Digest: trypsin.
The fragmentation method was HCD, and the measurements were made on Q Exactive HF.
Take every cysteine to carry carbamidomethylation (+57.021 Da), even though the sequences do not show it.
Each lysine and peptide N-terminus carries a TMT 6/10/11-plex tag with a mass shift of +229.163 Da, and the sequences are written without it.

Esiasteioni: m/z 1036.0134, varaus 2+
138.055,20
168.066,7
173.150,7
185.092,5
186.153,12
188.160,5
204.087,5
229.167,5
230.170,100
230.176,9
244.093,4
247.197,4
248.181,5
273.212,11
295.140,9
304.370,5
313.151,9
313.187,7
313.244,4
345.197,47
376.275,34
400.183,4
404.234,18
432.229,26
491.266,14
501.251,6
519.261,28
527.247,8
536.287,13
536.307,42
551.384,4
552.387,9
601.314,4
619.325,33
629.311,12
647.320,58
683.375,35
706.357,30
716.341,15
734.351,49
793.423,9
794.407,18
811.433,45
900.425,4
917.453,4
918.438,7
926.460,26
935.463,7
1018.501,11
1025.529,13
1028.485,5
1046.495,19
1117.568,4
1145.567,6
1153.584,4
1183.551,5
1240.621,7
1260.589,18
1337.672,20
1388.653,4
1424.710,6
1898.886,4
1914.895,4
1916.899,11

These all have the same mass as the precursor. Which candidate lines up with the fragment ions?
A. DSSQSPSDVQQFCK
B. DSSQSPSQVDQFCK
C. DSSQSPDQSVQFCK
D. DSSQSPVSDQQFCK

(B)

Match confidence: 99%
Identified fragments:
185.092  internal SP
230.170  cleaved tag
244.093  internal DQ
295.140  internal QSP-H2O
313.151  internal QSP
345.197  b1
376.275  y1
400.183  internal SQSP
404.234  a2
432.229  b2
491.266  a3
501.251  b3-H2O
519.261  b3
527.247  internal PSQVD
536.307  y2
619.325  a4
629.311  b4-H2O
647.320  b4
683.375  y3
706.357  a5
716.341  b5-H2O
734.351  b5
793.423  y4-H2O
794.407  y4-NH3
811.433  y4
900.425  b7-H2O
918.438  b7
926.460  y5
1018.501  a8
1025.529  y6
1028.485  b8-H2O
1046.495  b8
1117.568  a9
1145.567  b9
1153.584  y7
1240.621  y8
1260.589  b10
1337.672  y9
1388.653  b11
1424.710  y10